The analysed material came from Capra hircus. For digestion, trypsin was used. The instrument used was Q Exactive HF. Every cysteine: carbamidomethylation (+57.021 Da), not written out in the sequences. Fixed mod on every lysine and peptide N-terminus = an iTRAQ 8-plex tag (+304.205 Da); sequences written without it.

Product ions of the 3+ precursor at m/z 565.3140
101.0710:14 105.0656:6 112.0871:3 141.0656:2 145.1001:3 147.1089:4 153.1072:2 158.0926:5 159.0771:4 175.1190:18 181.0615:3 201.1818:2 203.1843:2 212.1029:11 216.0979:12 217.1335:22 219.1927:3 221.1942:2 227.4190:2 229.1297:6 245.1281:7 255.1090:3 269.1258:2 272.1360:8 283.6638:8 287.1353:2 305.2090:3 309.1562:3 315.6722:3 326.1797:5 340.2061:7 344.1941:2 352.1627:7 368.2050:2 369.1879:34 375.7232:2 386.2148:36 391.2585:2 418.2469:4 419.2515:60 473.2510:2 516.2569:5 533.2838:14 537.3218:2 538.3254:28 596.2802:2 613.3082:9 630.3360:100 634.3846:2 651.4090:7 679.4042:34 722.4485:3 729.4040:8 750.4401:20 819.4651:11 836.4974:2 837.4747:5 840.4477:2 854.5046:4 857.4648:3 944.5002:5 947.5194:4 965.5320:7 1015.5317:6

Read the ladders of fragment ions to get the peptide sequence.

Taking the precursor at m/z 565.3140 with its charge of 3+, we get a neutral mass of 1692.920 Da.

y ladder, starting at 19.018 for water plus a proton, read from the C-terminus:
y1 175.1190: +156.1012 = R
y3 386.2148: +211.0958 = perhaps N + P (order unknown)
y4 533.2838: +147.0690 = F
y5 630.3360: +97.0522 = P
y6 729.4040: +99.0680 = V
y7 857.4648: +128.0608 = Q
y8 944.5002: +87.0354 = S
y9 1015.5317: +71.0315 = A
Spacing between the final y ion and MH+: 678.40 = unidentified residues

b ladder (N-terminus first), start = proton (1.007):
b1 419.2515: +418.2442 = N with the terminal +304.21
b3 679.4042: +260.1527 = perhaps F + L/I (order unknown)
b4 750.4401: +71.0359 = A
b5 837.4747: +87.0346 = S
b6 965.5320: +128.0573 = Q

Partial sequence: N[260.1527 Da]ASQVPF[211.0958 Da]R.

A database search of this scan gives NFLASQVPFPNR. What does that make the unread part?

Gap 260.1527 -> FL (260.152)
Gap 211.0958 -> PN (211.096)
Whole peptide: calculated 1692.925 Da, measured 1692.920.

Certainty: 99%
Assignments:
101.0710,immonium Q
112.0871,immonium R-NH3
141.0656,AS-H2O internal
158.0926,y1-NH3
159.0771,AS internal
175.1190,y1
212.1029,PN internal
216.0979,SQ internal
217.1335,PF-CO internal
245.1281,PF internal
269.1258,ASQ-H2O internal
272.1360,y2-NH3
287.1353,ASQ internal
315.6722,y5++
344.1941,VPF internal
368.2050,y3-H2O
369.1879,y3-NH3
386.2148,y3
391.2585,a1
419.2515,b1
516.2569,y4-NH3
533.2838,y4
538.3254,a2
613.3082,y5-NH3
630.3360,y5
651.4090,a3
679.4042,b3
722.4485,a4
729.4040,y6
750.4401,b4
819.4651,b5-H2O
837.4747,b5
840.4477,y7-NH3
857.4648,y7
944.5002,y8
947.5194,b6-H2O
965.5320,b6
1015.5317,y9